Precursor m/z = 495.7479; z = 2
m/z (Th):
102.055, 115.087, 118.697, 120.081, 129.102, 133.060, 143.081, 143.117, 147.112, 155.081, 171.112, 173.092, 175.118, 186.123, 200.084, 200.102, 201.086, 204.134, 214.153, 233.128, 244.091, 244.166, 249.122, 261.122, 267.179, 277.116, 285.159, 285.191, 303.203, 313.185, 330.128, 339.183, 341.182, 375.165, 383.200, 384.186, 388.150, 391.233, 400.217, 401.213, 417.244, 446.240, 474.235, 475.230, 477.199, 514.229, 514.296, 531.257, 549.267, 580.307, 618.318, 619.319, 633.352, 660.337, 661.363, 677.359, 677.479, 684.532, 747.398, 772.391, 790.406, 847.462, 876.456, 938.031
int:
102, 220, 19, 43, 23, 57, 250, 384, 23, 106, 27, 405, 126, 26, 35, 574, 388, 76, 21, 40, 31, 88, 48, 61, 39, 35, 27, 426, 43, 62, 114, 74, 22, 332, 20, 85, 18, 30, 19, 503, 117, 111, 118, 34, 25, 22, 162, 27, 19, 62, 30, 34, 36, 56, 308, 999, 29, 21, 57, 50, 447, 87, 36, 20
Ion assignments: 175.118 [y1], 401.213 [y3], 514.296 [y4], 661.363 [y5], 790.406 [y6], 201.086 [b2], 330.128 [b3], 477.199 [b4], 383.200 [y3-H2O], 384.186 [y3-NH3], 772.391 [y6-H2O], 173.092 [a2], 102.055 [Imm-E], 120.081 [Imm-F]
Leading candidate: AEEFIPER
Conf.: near certain
Lower-ranked matches: none close
Chemical formula: C44H67N11O15 | Precursor mass error: -0.6 ppm | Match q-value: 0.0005 | Organism: Marchantia polymorpha
Probably mixed in: AAGIPYNVGK (2+), giving 143.081 [b2], 147.112 [y1], 200.102 [b3], 204.134 [y2], 303.203 [y3], 313.185 [b4], 417.244 [y4], 580.307 [y5], 677.359 [y6], 847.462 [y8]

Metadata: organism=Marchantia polymorpha. Experimental condition: run type: fraction series; material: thallus with rhizoids; pooled conditions: Tak-1, Tak-2, Mpfer-1, Mpmri-1; extract: strong cation exchange fractionation; fraction: SCX fraction 5. The peptides result from digestion with trypsin. The instrument in this experiment was Q Exactive Plus; ions were fragmented by HCD.